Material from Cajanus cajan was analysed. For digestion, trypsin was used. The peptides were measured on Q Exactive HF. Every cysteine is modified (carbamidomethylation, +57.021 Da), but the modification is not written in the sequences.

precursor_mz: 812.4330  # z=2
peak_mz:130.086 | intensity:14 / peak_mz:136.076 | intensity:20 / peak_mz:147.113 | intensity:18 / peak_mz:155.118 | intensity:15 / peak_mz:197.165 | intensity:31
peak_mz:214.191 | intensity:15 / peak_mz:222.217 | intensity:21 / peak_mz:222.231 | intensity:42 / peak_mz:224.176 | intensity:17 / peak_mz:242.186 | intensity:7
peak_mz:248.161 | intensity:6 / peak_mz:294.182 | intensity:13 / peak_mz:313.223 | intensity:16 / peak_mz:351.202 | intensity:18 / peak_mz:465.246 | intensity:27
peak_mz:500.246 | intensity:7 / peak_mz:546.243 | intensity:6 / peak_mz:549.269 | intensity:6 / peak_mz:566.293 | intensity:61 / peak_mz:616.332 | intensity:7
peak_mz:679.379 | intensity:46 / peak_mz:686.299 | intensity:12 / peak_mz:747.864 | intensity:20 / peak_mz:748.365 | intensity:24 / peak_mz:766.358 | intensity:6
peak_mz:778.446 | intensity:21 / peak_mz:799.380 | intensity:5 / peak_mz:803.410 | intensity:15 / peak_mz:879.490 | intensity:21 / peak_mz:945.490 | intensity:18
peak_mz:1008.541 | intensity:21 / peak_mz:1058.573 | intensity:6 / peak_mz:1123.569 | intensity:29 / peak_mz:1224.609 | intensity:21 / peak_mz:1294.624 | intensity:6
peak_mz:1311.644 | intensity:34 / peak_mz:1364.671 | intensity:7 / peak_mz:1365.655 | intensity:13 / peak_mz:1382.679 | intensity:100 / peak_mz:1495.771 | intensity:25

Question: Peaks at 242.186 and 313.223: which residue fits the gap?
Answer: Peak-to-peak difference 71.037; matches alanine (A), residue mass 71.037.

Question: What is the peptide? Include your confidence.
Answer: KIASTDETVITNGFK
Reliability: very strong
Next best: none

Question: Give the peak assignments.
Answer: 1382.68 is y13; 566.29 is y5; 679.38 is y6; 1311.64 is y12; 1123.57 is y10; 465.25 is y4; 1495.77 is y14; 879.49 is y8; 1008.54 is y9; 778.45 is y7; 1224.61 is y11; 945.49 is b9; 147.11 is y1; 351.20 is y3; 224.18 is b2-H2O; 313.22 is b3; 214.19 is a2; 130.09 is y1-NH3; 294.18 is y2; 1365.66 is y13-NH3; 242.19 is b2; 1364.67 is y13-H2O; 616.33 is b6; 1058.57 is b10; 549.27 is y5-NH3; 1294.62 is y12-NH3

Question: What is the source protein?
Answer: Patellin-3 (KK1_022437, A0A151TP77), residues 409 to 423.

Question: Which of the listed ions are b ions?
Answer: b2, b3, b6, b9 and b10.